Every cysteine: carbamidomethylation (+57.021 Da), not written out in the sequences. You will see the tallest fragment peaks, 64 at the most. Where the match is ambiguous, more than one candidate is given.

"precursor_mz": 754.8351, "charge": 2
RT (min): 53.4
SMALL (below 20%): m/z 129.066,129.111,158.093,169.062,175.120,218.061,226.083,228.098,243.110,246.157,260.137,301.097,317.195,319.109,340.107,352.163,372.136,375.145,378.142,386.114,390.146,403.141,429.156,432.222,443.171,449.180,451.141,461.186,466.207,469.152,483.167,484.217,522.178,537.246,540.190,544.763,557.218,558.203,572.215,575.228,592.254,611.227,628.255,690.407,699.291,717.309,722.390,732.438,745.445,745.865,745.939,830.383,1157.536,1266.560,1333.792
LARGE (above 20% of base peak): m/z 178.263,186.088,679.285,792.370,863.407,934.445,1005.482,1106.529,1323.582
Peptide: GQGCTAAALSCDAAR
Confidence: 0.99
Mods: only the fixed ones | Chemical formula: C57H97N21O23S2 | Monoisotopic mass: 1507.6508 Da | Error: +3.2 ppm | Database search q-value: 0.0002 | Protein match: Transcriptional regulator protein, TetR family (RHE_CH00461, Q2KD04) | Measured neutral mass: 1507.656 Da | Order taken from the database: G1-Q2
Fragment annotation:
a2: 158.093
b2-NH3: 169.062
y1: 175.120
b2: 186.088
internal GC: 218.061
b3-NH3: 226.083
b3: 243.110
y2: 246.157
internal GCT-H2O: 301.097
y3: 317.195
internal GCT: 319.109
a4: 375.145
b4-NH3: 386.114
internal GCTA: 390.146
b4: 403.141
y4: 432.222
y11-H2O²⁺: 544.763
b6-H2O: 557.218
b6-NH3: 558.203
b6: 575.228
y5: 592.254
b7-H2O: 628.255
y6: 679.285
b8-H2O: 699.291
b8: 717.309
y7: 792.370
b9: 830.383
y8: 863.407
y9: 934.445
y10: 1005.482
y11: 1106.529
y12: 1266.560
y13: 1323.582

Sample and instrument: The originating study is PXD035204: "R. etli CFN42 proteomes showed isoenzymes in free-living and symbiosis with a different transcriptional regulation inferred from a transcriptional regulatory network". Taxonomy: Rhizobium etli CFN 42. Enzyme: trypsin. Spectra were acquired by HCD fragmentation; the instrument was LTQ.